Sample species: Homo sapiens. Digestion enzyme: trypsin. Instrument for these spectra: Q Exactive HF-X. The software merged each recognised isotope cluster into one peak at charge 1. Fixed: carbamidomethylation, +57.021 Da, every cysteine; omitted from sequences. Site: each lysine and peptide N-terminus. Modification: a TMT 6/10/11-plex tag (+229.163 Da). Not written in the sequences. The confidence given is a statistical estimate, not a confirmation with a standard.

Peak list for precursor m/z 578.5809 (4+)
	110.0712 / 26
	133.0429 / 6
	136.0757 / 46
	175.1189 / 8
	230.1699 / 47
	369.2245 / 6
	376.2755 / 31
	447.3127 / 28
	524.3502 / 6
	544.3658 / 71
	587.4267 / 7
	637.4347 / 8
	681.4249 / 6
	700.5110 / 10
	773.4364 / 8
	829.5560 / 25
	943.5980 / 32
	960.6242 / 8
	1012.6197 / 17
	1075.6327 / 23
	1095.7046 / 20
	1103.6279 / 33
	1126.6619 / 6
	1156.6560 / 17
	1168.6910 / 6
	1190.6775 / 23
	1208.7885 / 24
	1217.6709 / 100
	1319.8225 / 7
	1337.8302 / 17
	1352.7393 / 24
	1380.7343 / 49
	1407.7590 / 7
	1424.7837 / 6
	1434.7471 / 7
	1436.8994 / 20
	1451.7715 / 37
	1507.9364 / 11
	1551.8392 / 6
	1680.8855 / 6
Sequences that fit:
1. AVTSANIQEFAGCKK (confidence 60%)
Neutral mass: 2310.294 Da
Peak annotations: 133.04 is immonium C(cam), 230.17 is intact tag, 376.28 is y1, 773.44 is b6, 1168.69 is y6, 1407.76 is y8-H2O